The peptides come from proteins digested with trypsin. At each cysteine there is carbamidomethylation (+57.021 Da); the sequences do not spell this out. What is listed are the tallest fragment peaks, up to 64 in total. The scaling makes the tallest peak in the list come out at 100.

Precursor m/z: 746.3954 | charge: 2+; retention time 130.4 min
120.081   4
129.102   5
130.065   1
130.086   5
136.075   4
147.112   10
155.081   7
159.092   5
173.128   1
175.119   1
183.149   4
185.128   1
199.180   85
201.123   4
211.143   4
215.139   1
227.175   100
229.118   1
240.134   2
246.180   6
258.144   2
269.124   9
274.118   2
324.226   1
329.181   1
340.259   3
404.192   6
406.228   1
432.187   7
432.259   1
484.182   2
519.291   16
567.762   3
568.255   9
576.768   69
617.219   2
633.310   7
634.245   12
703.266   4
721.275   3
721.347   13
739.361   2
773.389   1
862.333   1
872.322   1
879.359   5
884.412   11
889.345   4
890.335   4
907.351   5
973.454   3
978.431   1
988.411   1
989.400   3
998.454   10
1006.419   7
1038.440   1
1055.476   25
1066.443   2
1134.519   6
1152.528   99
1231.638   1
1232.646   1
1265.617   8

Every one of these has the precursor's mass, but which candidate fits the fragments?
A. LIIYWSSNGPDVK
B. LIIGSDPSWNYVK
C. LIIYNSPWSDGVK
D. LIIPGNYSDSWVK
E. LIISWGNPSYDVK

The answer is D, LIIPGNYSDSWVK.

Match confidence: very high
Interpreted peaks:
m/z 129.102: y1-H2O
m/z 130.086: y1-NH3
m/z 136.075: immonium Y
m/z 147.112: y1
m/z 155.081: int(PG)
m/z 159.092: immonium W
m/z 183.149: int(IP-CO)
m/z 199.180: a2
m/z 211.143: int(IP)
m/z 227.175: b2
m/z 246.180: y2
m/z 269.124: int(PGN)
m/z 274.118: int(SW)
m/z 324.226: int(IIP)
m/z 340.259: b3
m/z 432.187: int(PGNY)
m/z 432.259: y3
m/z 519.291: y4
m/z 567.762: y10-H2O^2+
m/z 568.255: y10-NH3^2+
m/z 576.768: y10^2+
m/z 633.310: y11^2+
m/z 634.245: int(PGNYSD)
m/z 721.347: y6
m/z 884.412: y7
m/z 998.454: y8
m/z 1038.440: y9-NH3
m/z 1055.476: y9
m/z 1134.519: y10-H2O
m/z 1152.528: y10
m/z 1265.617: y11